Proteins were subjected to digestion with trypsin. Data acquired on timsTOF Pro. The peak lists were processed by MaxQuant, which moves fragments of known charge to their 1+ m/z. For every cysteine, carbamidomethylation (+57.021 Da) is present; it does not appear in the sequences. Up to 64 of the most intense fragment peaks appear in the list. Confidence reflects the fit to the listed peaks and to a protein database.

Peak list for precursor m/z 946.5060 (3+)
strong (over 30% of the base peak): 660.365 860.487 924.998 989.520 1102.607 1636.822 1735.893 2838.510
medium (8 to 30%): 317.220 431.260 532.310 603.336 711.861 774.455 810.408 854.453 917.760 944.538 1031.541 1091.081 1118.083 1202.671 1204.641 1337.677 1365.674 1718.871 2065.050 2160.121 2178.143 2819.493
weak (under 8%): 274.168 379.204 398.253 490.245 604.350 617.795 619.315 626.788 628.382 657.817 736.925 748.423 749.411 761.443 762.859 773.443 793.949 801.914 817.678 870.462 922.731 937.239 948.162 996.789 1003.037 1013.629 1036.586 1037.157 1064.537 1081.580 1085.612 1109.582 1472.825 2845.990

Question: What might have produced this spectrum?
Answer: QHLQIQSSQSDLGK(+86.04)VIESLGATNLGK (confidence 0.90)

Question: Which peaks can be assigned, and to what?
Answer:
317.220 → y3
379.204 → b3
431.260 → y4
490.245 → b4-NH3
532.310 → y5
603.336 → y6
617.795 → b11-H2O 2+
626.788 → b11 2+
660.365 → y7
711.861 → b13 2+
736.925 → y14 2+
748.423 → b6
773.443 → y8
810.408 → b14-NH3 2+
860.487 → y9
924.998 → b16 2+
989.520 → y10
1102.607 → y11
1109.582 → y21 2+
1118.083 → b20 2+
1337.677 → b25-NH3 2+
1365.674 → b12
1472.825 → y14
1636.822 → b14
1718.871 → b15-NH3
1735.893 → b15
2065.050 → b18
2160.121 → b19-H2O
2178.143 → b19